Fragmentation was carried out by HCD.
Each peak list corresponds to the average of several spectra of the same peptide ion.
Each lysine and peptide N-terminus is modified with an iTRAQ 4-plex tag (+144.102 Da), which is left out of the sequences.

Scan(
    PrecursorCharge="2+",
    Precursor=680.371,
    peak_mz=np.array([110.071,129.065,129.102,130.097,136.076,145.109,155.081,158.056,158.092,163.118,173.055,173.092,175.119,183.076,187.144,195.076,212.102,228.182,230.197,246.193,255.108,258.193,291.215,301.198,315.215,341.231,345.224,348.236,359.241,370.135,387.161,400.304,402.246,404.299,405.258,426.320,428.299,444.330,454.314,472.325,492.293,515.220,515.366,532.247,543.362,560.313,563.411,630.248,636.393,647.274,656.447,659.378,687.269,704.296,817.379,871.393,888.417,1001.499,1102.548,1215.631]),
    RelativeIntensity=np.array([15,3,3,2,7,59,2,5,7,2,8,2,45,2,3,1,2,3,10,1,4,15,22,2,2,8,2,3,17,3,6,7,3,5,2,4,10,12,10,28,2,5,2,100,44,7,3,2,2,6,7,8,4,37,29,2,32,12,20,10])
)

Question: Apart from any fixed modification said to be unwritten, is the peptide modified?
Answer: No modification to report.

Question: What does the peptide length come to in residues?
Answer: 12 amino acid residues.

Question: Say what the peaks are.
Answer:
ion	m/z
y5	532.247
whole tag	145.109
y1	175.119
b4	543.362
y7	704.296
y9	888.417
y8	817.379
b3	472.325
y11	1102.548
b2	359.241
b1	258.193
a3	444.330
y10	1001.499
b3-H2O	454.314
a1	230.197
b2-H2O	341.231
int. GD	173.055
y1-NH3	158.092
b5	656.447
y6	647.274
y3-NH3	387.161
y5-NH3	515.220
y7-NH3	687.269
int. GA	129.065
a4	515.366
y9-NH3	871.393
y6-NH3	630.248

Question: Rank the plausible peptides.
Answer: ITLAIGDGANDR, very strong

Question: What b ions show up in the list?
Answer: b1, b2, b3, b4 and b5.

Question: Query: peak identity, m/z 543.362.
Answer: m/z 543.362 corresponds to b4, i.e. the first 4 residues (ITLA), charge 1+.

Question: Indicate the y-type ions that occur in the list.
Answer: y1, y5, y6, y7, y8, y9, y10 and y11.